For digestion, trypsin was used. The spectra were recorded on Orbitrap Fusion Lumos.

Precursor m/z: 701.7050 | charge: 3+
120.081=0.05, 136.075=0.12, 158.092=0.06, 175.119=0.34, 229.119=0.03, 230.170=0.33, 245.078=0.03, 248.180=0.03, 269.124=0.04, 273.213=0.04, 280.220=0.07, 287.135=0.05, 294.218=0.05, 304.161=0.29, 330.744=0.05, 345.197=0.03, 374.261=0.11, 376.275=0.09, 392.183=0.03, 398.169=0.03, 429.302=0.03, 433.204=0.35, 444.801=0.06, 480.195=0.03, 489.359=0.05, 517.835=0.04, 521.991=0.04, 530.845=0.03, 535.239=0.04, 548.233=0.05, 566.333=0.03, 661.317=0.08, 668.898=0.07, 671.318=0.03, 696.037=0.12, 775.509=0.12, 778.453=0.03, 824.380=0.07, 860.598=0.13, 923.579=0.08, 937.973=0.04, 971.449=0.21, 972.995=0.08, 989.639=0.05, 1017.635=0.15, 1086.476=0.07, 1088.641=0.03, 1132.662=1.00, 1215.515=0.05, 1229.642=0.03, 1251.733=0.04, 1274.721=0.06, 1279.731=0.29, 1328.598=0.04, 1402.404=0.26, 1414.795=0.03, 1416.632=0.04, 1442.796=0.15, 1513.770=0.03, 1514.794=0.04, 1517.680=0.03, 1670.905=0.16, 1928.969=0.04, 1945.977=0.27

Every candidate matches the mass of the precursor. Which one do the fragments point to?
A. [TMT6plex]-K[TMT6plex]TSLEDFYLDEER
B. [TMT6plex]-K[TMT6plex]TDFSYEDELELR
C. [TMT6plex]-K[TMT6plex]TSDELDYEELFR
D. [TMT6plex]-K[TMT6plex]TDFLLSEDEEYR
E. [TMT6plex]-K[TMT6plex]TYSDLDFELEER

Best fit: A
Compare the matched b and y ions: 18 for A, 3 for B, 7 for C, 3 for D and 6 for E.

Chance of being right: 0.99
Fragment ions: imm F (120.081); imm Y (136.075); y1-NH3+ (158.092); y1+ (175.119); internal LD (229.119); whole tag (230.170); internal ED (245.078); y2-NH3+ (287.135); b1++ (294.218); y2+ (304.161); internal YLD (392.183); y3+ (433.204); b4++ (444.801); y4+ (548.233); y5+ (661.317); p-NH3+++ (696.037); b3+ (775.509); y6+ (824.380); y7+ (971.449); a5+ (989.639); b5+ (1017.635); y8+ (1086.476); b6+ (1132.662); y9+ (1215.515); a7+ (1251.733); b7+ (1279.731); y10+ (1328.598); a8+ (1414.795); b8+ (1442.796); b10+ (1670.905)